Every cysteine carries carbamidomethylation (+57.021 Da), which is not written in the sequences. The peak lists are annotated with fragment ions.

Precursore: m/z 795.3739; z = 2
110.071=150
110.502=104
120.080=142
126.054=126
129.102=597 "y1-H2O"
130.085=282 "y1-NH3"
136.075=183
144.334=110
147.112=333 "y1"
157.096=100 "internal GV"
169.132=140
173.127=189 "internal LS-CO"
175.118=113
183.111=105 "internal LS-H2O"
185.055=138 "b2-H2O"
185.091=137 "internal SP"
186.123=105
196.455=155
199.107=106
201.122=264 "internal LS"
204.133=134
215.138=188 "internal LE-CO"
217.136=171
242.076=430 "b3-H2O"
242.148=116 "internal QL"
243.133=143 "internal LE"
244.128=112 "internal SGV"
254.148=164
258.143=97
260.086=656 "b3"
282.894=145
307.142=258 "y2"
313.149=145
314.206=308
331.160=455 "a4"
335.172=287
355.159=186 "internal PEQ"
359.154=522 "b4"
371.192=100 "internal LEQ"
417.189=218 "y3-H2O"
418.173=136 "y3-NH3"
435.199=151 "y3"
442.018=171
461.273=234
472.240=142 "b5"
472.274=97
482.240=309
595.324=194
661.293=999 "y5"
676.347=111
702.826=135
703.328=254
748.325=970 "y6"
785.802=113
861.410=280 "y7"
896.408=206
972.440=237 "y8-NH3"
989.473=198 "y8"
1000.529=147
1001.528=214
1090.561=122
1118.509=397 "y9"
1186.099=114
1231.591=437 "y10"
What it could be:
1. DSGVLEQLSPEQCK: confident, 99%
Chemical formula: C65H108N18O26S; Precursor mass error: -4.4 ppm; Intensity explained: 64%; Bonds covered: 10 of 13; From protein: Rho guanine nucleotide exchange factor 15b (arhgef15b, A0A671VR00); Protein's organism: Sparus aurata; Order not fixed by the main ion series: D1-G3, P10-E11

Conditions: Organism: Sparus aurata. Conditions of this sample: material: skin mucus; treatment: hypoxia. enzyme=trypsin. Acquisition was done on Q Exactive.